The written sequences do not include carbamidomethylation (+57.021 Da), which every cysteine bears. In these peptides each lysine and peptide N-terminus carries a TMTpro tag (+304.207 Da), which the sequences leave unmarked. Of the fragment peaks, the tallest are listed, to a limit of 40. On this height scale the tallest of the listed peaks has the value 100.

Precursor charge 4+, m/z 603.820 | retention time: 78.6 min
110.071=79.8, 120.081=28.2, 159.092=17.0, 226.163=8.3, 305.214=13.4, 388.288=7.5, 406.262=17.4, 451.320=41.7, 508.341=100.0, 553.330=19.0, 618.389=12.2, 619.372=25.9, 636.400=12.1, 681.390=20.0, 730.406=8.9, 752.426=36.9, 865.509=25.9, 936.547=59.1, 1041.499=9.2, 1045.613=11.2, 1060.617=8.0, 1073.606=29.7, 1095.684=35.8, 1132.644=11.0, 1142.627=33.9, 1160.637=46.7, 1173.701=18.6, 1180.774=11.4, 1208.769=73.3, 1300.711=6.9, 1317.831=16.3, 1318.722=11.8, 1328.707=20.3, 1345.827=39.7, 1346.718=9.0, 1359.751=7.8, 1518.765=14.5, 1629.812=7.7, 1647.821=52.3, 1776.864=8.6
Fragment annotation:
y1	451.320
y1 2+	226.163
y2	508.341
y3	636.400
b1	406.262
b2	553.330
b3	681.390
b4	752.426
b5	865.509
b6	936.547
b7	1073.606
b8	1160.637
b9	1346.718
b11	1647.821
b12	1776.864
y3-H2O	618.389
y3-NH3	619.372
b8-H2O	1142.627
b9-H2O	1328.707
b11-H2O	1629.812
a7	1045.613
a8	1132.644
a9	1318.722
H immonium	110.071
F immonium	120.081
W immonium	159.092
whole tag	305.214
Ranking:
* TFQALAHSWWDEQGK	0.99
Modifications: only the fixed ones | Elemental formula: C99[13C]14H164N24[15N]4O30 | Calculated monoisotopic mass: 2411.2519 Da | Backbone bonds with an ion: 13 of 14 | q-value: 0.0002 | Protein's organism: Rattus norvegicus | Measured neutral mass: 2411.251 Da | Residues whose order the peaks leave open: W10-D11

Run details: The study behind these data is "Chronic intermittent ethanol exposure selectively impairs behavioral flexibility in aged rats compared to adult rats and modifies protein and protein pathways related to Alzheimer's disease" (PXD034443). The sample under study is from Rattus norvegicus. Conditions of this sample: material: hippocampus; time: aged (70 weeks old at start); tmt mix: ethanol gavage and water gavage rats; fraction: 11. Protease used: trypsin. Instrument: Q Exactive HF.